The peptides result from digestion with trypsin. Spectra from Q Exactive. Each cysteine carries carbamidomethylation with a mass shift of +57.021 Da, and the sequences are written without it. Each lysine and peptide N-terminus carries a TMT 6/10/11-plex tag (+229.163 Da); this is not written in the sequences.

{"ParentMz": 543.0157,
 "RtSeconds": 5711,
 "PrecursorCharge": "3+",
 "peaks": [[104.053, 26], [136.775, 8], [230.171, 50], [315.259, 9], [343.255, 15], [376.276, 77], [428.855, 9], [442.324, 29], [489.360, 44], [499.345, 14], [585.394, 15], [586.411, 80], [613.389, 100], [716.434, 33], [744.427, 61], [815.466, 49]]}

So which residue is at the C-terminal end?
K, lysine.

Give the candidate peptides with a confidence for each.
LVGNMALLPLK - 99%

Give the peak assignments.
613.389 (b4) | 586.411 (y3) | 376.276 (y1) | 744.427 (b5) | 230.171 (tag ion) | 815.466 (b6) | 489.360 (y2) | 716.434 (a5) | 442.324 (b2) | 104.053 (imm. M) | 585.394 (a4) | 343.255 (b1) | 499.345 (b3) | 315.259 (a1)